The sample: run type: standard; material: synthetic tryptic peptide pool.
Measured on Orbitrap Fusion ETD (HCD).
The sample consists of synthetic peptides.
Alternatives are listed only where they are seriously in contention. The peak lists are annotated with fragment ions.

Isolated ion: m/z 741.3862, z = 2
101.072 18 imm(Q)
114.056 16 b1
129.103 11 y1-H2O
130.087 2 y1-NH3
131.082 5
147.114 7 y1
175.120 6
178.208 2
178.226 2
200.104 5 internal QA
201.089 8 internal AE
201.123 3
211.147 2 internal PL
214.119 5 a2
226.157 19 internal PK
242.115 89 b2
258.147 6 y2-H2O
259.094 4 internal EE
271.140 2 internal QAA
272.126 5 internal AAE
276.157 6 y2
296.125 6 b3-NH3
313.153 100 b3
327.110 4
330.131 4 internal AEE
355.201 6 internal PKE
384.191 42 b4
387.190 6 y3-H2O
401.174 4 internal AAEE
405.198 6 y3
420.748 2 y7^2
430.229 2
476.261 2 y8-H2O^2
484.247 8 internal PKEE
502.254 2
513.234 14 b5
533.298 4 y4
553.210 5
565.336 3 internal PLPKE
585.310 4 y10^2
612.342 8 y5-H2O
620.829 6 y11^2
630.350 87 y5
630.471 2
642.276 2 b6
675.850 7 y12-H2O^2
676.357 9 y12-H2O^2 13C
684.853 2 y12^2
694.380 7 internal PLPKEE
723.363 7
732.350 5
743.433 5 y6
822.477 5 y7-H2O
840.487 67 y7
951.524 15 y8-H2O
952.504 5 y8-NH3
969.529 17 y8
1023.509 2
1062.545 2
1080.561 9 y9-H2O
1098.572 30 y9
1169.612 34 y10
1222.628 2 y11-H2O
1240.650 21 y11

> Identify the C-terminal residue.
It is lysine (K).

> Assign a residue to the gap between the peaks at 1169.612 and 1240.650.
Here the gap is 71.038, a match for alanine (A) with its residue mass of 71.037.

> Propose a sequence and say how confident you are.
(+42.01)-AQAAEEPLPKEEK (very likely, 90%)

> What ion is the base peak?
m/z 313.153, ion b3, the first 3 residues (AQA), charge 1+.

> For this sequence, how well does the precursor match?
With a calculated m/z of 741.3777, the error comes to +11.4 ppm.

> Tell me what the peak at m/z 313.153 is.
m/z 313.153, ion b3, the first 3 residues (AQA), charge 1+.